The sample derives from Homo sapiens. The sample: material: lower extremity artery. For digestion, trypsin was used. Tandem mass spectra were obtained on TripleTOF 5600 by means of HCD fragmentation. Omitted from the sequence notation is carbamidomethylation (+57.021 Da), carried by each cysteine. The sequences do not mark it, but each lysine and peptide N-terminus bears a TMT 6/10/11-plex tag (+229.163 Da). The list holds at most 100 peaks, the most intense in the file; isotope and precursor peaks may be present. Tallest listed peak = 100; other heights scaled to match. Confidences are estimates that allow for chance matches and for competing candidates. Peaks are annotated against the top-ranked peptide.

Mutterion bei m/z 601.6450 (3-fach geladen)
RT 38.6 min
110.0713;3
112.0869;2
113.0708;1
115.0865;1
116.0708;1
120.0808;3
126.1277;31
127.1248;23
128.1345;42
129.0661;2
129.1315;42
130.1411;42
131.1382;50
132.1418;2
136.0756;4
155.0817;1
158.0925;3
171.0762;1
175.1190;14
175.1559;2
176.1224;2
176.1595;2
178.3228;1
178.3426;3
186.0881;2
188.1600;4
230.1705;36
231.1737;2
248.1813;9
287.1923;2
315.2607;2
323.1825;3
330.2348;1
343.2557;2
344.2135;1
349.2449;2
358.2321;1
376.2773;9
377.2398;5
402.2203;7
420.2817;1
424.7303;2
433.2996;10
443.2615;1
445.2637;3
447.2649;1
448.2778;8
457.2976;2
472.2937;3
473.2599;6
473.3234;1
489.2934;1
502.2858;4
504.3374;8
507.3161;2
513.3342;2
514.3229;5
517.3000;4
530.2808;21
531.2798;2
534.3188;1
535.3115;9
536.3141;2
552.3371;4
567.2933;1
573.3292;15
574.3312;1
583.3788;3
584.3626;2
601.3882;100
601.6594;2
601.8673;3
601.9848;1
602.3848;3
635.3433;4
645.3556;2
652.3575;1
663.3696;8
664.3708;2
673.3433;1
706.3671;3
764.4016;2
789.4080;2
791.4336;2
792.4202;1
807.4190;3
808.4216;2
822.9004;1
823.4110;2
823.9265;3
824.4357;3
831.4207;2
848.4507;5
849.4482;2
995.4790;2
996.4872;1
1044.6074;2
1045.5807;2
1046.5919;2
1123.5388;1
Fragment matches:
| m/z | ion |
|---|---|
| 175.1190 | y1 +R |
| 489.2934 | y4 +GTR |
| 652.3575 | y5 +Y |
| 377.2398 | b1 +F |
| 448.2778 | b2 +A |
| 535.3115 | b3 +S |
| 663.3696 | b4 +Q |
| 791.4336 | b5 +Q |
| 848.4507 | b6 +G |
| 158.0925 | y1-NH3 |
| 706.3671 | y6-NH3 |
| 807.4190 | y7-NH3 |
| 995.4790 | y9-NH3 |
| 1123.5388 | y10-NH3 |
| 517.3000 | b3-H2O |
| 645.3556 | b4-H2O |
| 831.4207 | b6-NH3 |
| 349.2449 | a1 |
| 420.2817 | a2 |
| 507.3161 | a3 |
| 112.0869 | imm. R-NH3 |
| 120.0808 | imm. F |
| 136.0756 | imm. Y |
| 230.1705 | whole tag |
| 126.1277 | tag reporter |
| 127.1248 | tag reporter |
| 128.1345 | tag reporter |
| 129.1315 | tag reporter |
| 130.1411 | tag reporter |
| 131.1382 | tag reporter |
| 132.1418 | tag reporter isotope |
| 176.1224 | y1 isotope |
| 231.1737 | whole tag isotope |
| 536.3141 | b3 isotope |
| 664.3708 | b4 isotope |
| 808.4216 | y7-NH3 isotope |
| 849.4482 | b6 isotope |
| 996.4872 | y9-NH3 isotope |
What it could be:
#1 FASQQGMTAYGTRR	confident
PTMs: only the fixed ones
Formula: C74[13C]4H124N23[15N]O23S
Error: +2.0 ppm
Intensity explained: 56%
Bond coverage: 9 of 13
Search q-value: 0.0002
Source protein: Calponin-1 (CNN1, P51911)
Position in protein: 173-186
Taxon: Homo sapiens
Observed mass: 1801.913 Da
Residues whose order the peaks leave open: M7-A9, G11-R13